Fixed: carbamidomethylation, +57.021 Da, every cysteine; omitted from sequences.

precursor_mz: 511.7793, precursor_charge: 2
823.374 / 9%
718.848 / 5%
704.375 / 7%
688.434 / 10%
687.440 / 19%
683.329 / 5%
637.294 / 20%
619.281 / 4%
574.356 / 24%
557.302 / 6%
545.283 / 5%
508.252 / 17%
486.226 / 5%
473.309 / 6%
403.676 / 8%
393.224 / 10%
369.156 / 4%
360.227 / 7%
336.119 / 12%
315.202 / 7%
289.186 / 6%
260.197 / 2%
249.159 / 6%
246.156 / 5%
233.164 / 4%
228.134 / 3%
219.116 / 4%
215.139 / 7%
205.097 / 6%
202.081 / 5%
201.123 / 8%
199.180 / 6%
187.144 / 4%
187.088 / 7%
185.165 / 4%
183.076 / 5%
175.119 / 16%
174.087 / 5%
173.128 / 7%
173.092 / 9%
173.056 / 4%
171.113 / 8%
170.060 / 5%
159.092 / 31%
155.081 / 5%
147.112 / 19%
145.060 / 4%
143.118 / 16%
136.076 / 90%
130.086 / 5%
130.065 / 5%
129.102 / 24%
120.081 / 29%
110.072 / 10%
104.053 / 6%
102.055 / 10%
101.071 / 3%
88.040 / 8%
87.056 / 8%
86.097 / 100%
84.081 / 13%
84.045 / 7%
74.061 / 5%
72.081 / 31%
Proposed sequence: DGYLTLAAAK (very high, 99%)
Formula: C46H75N11O15 | Calculated monoisotopic mass: 1021.5444 Da | Explained intensity: 48% | Order taken from the database: D1-G2
Ions assigned:
823.374 / 9% "?"
718.848 / 5% "?"
704.375 / 7% "?"
688.434 / 10% "?"
687.440 / 19% "y7"
683.329 / 5% "?"
637.294 / 20% "?"
619.281 / 4% "?"
574.356 / 24% "y6"
557.302 / 6% "?"
545.283 / 5% "?"
508.252 / 17% "?"
486.226 / 5% "?"
473.309 / 6% "y5"
403.676 / 8% "?"
393.224 / 10% "?"
369.156 / 4% "?"
360.227 / 7% "y4"
336.119 / 12% "b3"
315.202 / 7% "?"
289.186 / 6% "y3"
260.197 / 2% "?"
249.159 / 6% "?"
246.156 / 5% "?"
233.164 / 4% "?"
228.134 / 3% "?"
219.116 / 4% "?"
215.139 / 7% "internal-LT"
205.097 / 6% "?"
202.081 / 5% "?"
201.123 / 8% "y2-NH3"
199.180 / 6% "?"
187.144 / 4% "internal-LT-CO"
187.088 / 7% "?"
185.165 / 4% "?"
183.076 / 5% "?"
175.119 / 16% "?"
174.087 / 5% "?"
173.128 / 7% "?"
173.092 / 9% "?"
173.056 / 4% "b2"
171.113 / 8% "?"
170.060 / 5% "?"
159.092 / 31% "?"
155.081 / 5% "?"
147.112 / 19% "y1"
145.060 / 4% "a2"
143.118 / 16% "?"
136.076 / 90% "Y immonium"
130.086 / 5% "y1-NH3"
130.065 / 5% "?"
129.102 / 24% "y1-H2O"
120.081 / 29% "?"
110.072 / 10% "?"
104.053 / 6% "?"
102.055 / 10% "?"
101.071 / 3% "?"
88.040 / 8% "a1"
87.056 / 8% "?"
86.097 / 100% "L/I immonium"
84.081 / 13% "K-NH3 immonium"
84.045 / 7% "?"
74.061 / 5% "T immonium"
72.081 / 31% "?"

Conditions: For digestion, trypsin was used.